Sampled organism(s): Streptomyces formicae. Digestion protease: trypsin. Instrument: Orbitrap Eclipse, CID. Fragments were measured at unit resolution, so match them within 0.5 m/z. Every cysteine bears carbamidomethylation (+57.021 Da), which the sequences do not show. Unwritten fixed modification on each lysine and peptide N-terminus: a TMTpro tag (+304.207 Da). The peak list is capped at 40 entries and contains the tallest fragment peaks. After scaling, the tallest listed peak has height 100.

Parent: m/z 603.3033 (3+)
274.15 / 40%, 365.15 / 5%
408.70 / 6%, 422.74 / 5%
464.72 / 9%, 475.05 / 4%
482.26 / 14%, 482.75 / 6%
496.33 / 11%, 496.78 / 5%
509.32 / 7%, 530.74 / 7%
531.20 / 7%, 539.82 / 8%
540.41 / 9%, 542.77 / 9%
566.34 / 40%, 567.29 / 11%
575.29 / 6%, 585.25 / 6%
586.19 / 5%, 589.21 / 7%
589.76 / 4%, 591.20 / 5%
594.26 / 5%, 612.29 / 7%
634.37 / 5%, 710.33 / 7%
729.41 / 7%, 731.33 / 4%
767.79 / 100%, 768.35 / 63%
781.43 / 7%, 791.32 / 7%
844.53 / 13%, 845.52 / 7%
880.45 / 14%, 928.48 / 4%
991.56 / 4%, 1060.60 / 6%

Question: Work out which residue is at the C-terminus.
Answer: It is arginine (R).

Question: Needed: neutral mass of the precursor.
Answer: Mass (neutral) 1806.888 Da, computed as (m/z − 1.00728) × 3.

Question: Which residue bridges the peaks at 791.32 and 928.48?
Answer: Here the gap is 137.16, a match for histidine (H) with its residue mass of 137.06.

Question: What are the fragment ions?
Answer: 274.15 y2, 791.32 y6, 928.48 y7, 464.72 y7^2, 781.43 b4, 880.45 b5, 509.32 b6^2, 589.21 b7^2, 767.79 b10^2

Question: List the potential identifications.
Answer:
- FEEAVHCLEDVR [99%]

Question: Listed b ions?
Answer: b4, b5, b6, b7 and b10.

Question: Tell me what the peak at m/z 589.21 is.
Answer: m/z 589.21 is assigned as b7^2, that is, the first 7 residues (FEEAVHC), charge 2+.

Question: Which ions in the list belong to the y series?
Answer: y2, y6 and y7.